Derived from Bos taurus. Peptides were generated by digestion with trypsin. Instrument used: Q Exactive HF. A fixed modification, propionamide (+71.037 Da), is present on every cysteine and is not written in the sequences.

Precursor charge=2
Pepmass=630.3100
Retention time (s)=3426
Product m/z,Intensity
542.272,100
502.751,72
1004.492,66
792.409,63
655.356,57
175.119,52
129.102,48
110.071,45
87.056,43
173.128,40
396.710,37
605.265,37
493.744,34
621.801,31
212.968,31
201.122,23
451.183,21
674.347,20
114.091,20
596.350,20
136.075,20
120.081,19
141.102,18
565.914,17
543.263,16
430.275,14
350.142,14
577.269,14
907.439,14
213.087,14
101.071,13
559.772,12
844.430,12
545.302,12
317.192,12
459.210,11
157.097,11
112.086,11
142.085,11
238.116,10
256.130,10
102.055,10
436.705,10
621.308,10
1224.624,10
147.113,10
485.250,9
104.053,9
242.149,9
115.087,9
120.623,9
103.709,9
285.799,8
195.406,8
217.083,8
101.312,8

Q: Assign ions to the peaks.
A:
87.056 imm N
110.071 imm H
112.086 imm R-NH3
114.091 a1
120.081 imm F
136.075 imm Y
142.085 b1
175.119 y1
213.087 int PD
238.116 b2-H2O
256.130 b2
396.710 y6²⁺
451.183 b4-NH3
485.250 y3
493.744 y8-H2O²⁺
502.751 y8²⁺
542.272 y4
559.772 y9²⁺
577.269 a5
605.265 b5
621.308 p-H2O²⁺
621.801 p-NH3²⁺
655.356 y5
792.409 y6
907.439 y7
1004.492 y8

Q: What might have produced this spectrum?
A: [+27.9949]-INPDHIGFYR (90%)